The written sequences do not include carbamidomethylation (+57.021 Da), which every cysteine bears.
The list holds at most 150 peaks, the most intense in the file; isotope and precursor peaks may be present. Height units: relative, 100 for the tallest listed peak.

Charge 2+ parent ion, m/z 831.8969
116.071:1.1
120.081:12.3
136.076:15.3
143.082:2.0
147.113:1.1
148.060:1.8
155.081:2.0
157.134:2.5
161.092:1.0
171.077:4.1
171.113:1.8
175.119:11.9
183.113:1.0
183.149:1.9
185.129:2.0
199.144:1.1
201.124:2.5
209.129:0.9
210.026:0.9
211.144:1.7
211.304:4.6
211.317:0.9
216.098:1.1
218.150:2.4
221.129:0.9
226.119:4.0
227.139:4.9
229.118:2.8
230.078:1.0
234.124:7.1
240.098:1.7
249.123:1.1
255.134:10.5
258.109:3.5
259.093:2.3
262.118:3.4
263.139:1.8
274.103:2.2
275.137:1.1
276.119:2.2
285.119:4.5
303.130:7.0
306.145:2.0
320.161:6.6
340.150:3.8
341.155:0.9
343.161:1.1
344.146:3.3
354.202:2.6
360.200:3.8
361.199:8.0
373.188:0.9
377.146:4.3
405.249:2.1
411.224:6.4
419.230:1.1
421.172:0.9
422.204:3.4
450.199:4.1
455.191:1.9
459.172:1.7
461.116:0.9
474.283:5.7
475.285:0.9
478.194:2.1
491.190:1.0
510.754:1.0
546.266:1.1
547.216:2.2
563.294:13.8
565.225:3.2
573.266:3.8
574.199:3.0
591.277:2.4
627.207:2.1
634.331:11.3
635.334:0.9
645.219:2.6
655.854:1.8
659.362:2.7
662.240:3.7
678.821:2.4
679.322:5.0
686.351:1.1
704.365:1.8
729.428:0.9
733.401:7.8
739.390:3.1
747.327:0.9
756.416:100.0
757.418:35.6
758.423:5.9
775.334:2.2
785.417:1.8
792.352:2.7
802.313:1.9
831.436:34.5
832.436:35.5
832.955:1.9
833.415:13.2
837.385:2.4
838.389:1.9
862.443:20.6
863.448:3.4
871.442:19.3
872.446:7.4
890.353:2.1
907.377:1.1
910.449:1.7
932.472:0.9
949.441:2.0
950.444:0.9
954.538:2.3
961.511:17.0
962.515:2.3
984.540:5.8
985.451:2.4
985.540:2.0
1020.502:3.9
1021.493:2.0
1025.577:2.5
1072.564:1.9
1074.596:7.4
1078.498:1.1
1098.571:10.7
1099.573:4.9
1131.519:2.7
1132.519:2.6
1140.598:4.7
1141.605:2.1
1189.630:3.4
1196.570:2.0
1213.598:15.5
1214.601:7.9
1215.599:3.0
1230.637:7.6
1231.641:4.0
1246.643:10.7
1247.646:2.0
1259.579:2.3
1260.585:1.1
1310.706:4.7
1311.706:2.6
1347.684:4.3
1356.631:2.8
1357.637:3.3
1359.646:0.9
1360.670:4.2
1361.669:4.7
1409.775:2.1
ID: STNFDNLDPGQLWR (secure, 99%)
Elemental formula: C73H107N21O24; Precursor mass error: -0.3 ppm; Explained intensity: 45%; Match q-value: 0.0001; Protein's organism: Synechocystis sp.
Fragment matches:
m/z 175.119: y_1 +R
m/z 361.199: y_2 +W
m/z 474.283: y_3 +L
m/z 659.362: y_5 +GQ
m/z 756.416: y_6 +P
m/z 871.442: y_7 +D
m/z 1098.571: y_9 +NL
m/z 1213.598: y_10 +D
m/z 1360.670: y_11 +F
m/z 303.130: b_3 +STN
m/z 450.199: b_4 +F
m/z 565.225: b_5 +D
m/z 792.352: b_7 +NL
m/z 907.377: b_8 +D
m/z 739.390: y_6-NH3
m/z 1196.570: y_10-NH3
m/z 171.077: b_2-H2O
m/z 285.119: b_3-H2O
m/z 547.216: b_5-H2O
m/z 662.240: b_6-NH3
m/z 775.334: b_7-NH3
m/z 890.353: b_8-NH3
m/z 161.092: a_2
m/z 275.137: a_3
m/z 422.204: a_4
m/z 155.081: internal-PG
m/z 201.124: internal-LD-CO
m/z 216.098: internal-TN
m/z 229.118: internal-LD
m/z 230.078: internal-DN
m/z 234.124: internal-NF-CO
m/z 262.118: internal-NF
m/z 343.161: internal-DNL
m/z 377.146: internal-NFD
m/z 478.194: internal-TNFD
m/z 491.190: internal-NFDN
m/z 120.081: imm(F)
m/z 475.285: y_3 M+1
m/z 757.418: y_6 M+1
m/z 758.423: y_6 M+2
m/z 872.446: y_7 M+1
m/z 1099.573: y_9 M+1
m/z 1214.601: y_10 M+1
m/z 1215.599: y_10 M+2
m/z 1361.669: y_11 M+1

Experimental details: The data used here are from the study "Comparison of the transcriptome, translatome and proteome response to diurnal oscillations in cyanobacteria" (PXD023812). In terms of species, the sample is from Synechocystis sp. PCC 6803 substr. GT-I. Protease: trypsin. Recorded with HCD fragmentation (instrument: Q Exactive HF).